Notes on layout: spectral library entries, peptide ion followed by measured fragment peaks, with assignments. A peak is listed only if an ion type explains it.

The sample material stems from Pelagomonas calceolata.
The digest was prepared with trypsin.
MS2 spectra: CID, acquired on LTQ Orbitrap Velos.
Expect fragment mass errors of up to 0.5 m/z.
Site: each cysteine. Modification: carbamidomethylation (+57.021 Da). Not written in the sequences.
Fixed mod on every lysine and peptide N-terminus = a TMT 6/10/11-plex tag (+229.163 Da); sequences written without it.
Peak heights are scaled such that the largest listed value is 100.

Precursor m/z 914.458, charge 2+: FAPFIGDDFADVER
1) '349.27': 15 (a(1)+)
2) '377.39': 48 (b(1)+)
3) '403.27': 49 (y(3)+)
4) '404.36': 10 (y(3)+ isotope)
5) '420.44': 14 (a(2)+)
6) '448.33': 71 (b(2)+)
7) '449.26': 13 (b(2)+ isotope)
8) '664.45': 12 (a(4)+)
9) '692.45': 30 (b(4)+)
10) '736.49': 87 (y(6)+)
11) '737.49': 28 (y(6)+ isotope)
12) '805.82': 20 (b(5)+)
13) '851.54': 53 (y(7)+)
14) '966.73': 8 (y(8)+)
15) '977.84': 40 (b(7)+)
16) '978.76': 21 (b(7)+ isotope)
17) '1023.67': 30 (y(9)+)
18) '1024.70': 14 (y(9)+ isotope)
19) '1092.85': 61 (b(8)+)
20) '1136.72': 9 (y(10)+)
21) '1137.69': 8 (y(10)+ isotope)
22) '1310.94': 12 (b(10)+)
23) '1380.93': 100 (y(12)+)
24) '1381.75': 58 (y(12)+ isotope)
25) '1425.80': 34 (b(11)+)
26) '1426.83': 21 (b(11)+ isotope)
27) '1451.82': 30 (y(13)+)
28) '1452.87': 26 (y(13)+ isotope)
29) '1653.95': 20 (b(13)+)
30) '1654.98': 11 (b(13)+ isotope)
Confidence: 99%

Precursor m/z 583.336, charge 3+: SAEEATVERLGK
1) '351.90': 39 (y(4)++)
2) '376.27': 21 (y(1)+)
3) '388.17': 14 (b(2)+)
4) '433.26': 77 (y(2)+)
5) '434.24': 18 (y(2)+ isotope)
6) '489.31': 15 (a(3)+)
7) '517.22': 37 (b(3)+)
8) '518.28': 11 (b(3)+ isotope)
9) '546.39': 73 (y(3)+)
10) '547.35': 22 (y(3)+ isotope)
11) '551.79': 100 (y(8)++)
12) '601.99': 33 (b(9)++)
13) '616.77': 48 (y(9)++)
14) '646.32': 65 (b(4)+)
15) '647.32': 14 (b(4)+ isotope)
16) '717.38': 46 (b(5)+)
17) '818.40': 25 (b(6)+)
18) '819.40': 14 (b(6)+ isotope)
19) '917.54': 12 (b(7)+)
20) '1046.48': 12 (b(8)+)
Confidence: 99%